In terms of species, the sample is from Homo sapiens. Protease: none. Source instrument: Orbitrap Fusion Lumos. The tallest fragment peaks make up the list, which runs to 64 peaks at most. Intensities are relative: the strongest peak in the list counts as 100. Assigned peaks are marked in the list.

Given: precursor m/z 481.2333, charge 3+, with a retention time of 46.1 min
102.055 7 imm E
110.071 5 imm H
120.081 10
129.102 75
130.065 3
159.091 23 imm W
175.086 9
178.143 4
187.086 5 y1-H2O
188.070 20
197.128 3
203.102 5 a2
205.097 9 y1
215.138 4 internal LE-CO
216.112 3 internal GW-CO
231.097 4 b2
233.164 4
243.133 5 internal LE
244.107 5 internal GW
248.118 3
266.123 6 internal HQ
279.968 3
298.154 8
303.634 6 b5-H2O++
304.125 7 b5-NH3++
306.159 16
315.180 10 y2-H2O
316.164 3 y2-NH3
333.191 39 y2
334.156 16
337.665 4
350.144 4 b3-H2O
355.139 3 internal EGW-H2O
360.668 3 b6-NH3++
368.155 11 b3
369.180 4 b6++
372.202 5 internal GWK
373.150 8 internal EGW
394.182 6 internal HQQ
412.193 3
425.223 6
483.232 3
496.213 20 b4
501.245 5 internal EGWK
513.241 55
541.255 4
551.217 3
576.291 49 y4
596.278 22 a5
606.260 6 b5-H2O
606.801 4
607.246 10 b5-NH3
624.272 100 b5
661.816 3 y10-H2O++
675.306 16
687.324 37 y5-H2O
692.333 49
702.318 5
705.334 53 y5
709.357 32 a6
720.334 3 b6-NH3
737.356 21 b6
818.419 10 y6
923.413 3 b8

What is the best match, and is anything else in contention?
TEHQQLEGWKW (prob. 0.99)